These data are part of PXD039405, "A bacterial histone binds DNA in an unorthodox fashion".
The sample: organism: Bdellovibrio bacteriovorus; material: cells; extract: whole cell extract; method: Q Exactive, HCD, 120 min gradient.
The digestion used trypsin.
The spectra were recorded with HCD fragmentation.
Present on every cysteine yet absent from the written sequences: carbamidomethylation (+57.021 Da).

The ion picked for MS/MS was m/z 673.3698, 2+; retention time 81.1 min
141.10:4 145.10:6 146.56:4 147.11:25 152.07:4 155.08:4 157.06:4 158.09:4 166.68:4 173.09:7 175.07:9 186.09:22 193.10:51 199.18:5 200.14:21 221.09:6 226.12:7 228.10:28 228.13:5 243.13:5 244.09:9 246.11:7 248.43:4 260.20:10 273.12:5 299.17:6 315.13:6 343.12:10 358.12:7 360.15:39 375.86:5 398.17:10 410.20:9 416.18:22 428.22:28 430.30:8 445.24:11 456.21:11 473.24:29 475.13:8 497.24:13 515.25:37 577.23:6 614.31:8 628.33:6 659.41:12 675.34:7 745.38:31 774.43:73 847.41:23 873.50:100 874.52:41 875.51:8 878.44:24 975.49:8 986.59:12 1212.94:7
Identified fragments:
- y1, 147.11
- y2, 260.20
- y4, 430.30
- y7, 659.41
- y8, 774.43
- y9, 873.50
- y10, 986.59
- b2, 175.07
- b3, 246.11
- b4, 360.15
- b5, 473.24
- b2-H2O, 157.06
- b3-H2O, 228.10
- b4-NH3, 343.12
- b5-NH3, 456.21
- a5, 445.24
- internal AT-CO, 145.10
- internal AT-H2O, 155.08
- internal AN-CO, 158.09
- internal AT, 173.09
- internal AN, 186.09
- internal NI-CO, 200.14
- internal NI, 228.13
- internal N(deam)GA, 244.09
- internal SAN, 273.12
- internal ANI, 299.17
Leading candidate: SSANIVN(deam)GATAVIK (prob. 99%)
Formula: C57H100N16O21 | Share of listed intensity explained: 54% | Cleavages seen: 9 of 13 | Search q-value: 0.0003 | From protein: DNA 3'-5' helicase (B9G79_02755, A0A1Z3N512) | Position in protein: 291-304 | Species: Bdellovibrio bacteriovorus | Observed mass: 1344.725 Da | Residues whose order the peaks leave open: G8-T10, A11-V12